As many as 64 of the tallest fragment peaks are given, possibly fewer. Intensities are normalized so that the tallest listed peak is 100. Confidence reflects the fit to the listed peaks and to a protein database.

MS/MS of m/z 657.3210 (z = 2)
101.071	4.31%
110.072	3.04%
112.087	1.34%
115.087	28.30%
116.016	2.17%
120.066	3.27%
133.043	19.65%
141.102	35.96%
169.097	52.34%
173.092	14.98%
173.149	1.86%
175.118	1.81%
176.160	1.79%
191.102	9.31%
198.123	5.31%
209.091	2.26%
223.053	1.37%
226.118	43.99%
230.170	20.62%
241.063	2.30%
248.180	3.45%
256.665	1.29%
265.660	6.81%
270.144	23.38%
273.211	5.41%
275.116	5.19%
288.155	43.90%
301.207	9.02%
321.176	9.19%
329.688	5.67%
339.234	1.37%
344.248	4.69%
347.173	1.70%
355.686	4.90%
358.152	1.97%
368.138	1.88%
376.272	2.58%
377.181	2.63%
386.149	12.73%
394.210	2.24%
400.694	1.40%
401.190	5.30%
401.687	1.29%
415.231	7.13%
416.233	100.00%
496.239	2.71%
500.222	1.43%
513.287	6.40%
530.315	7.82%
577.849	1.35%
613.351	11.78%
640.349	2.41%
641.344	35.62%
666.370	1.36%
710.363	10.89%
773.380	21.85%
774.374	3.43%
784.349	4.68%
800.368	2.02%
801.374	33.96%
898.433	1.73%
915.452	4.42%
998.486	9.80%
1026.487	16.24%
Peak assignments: 416.233 is b2; 169.097 is internal-PA; 226.118 is internal-PQ; 288.155 is y3; 141.102 is internal-PA-CO; 641.344 is b4; 801.374 is b5; 270.144 is y3-H2O; 773.380 is a5; 230.170 is whole tag; 133.043 is immonium C(cam); 1026.487 is b7; 173.092 is y2-H2O; 386.149 is internal-PQC[+57.0215]; 613.351 is a4; 998.486 is a7; 191.102 is y2; 301.207 is b1; 513.287 is b3; 273.211 is a1; 198.123 is internal-PQ-CO; 784.349 is b5-NH3; 101.071 is immonium Q; 120.066 is y1; 496.239 is y5-NH3; 394.210 is internal-PQPA; 898.433 is b6
Candidate: [+229.1629]-ADPQC[+57.0215]PQPAT
Estimated probability: 99%
Modified residues: a TMT 6/10/11-plex tag on the N-terminus and carbamidomethylation on C5 | Error: -0.8 ppm | Share of listed intensity explained: 79% | Cleavages seen: 9 of 9 | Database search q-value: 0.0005 | Peptide ends: one end was not made by the enzyme | Residues the ladder does not order: none

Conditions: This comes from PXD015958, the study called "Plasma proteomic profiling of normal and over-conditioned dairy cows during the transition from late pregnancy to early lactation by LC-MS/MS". Organism(s): Bos taurus. The sample: strain: Holstein; material: blood plasma. Enzymatic digestion was performed using trypsin. Tandem mass spectra were obtained on Q Exactive Plus.